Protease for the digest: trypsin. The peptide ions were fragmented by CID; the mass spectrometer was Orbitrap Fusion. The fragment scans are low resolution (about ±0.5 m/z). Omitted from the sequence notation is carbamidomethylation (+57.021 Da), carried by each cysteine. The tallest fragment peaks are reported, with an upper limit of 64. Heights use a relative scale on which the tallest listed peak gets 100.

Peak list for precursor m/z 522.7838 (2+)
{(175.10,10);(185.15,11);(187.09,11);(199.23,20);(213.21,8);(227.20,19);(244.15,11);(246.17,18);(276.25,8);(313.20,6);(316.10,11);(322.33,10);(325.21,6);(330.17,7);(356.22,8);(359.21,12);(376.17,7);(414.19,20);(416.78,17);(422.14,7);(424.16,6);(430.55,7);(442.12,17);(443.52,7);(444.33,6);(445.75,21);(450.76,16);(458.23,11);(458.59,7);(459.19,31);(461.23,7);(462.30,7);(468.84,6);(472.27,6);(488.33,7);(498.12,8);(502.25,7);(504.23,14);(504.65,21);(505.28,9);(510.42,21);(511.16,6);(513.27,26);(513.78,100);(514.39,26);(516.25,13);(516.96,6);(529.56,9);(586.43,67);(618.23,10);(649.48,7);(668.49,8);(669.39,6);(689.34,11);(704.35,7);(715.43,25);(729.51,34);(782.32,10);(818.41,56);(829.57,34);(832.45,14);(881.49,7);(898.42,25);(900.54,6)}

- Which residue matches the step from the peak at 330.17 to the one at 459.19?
  The gap is 129.02, which matches glutamate (E), residue mass 129.04.

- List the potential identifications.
  SGANEGGLLVK
Confidence: confident

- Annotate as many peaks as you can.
  246.17	y2
359.21	y3
472.27	y4
586.43	y6
715.43	y7
829.57	y8
900.54	y9
450.76	y9^2
330.17	b4
459.19	b5
516.25	b6
898.42	b10
313.20	b4-17
442.12	b5-17
498.12	b6-18
782.32	b9-17
881.49	b10-17
513.78	parent-18^2

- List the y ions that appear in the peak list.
  y2, y3, y4, y6, y7, y8 and y9.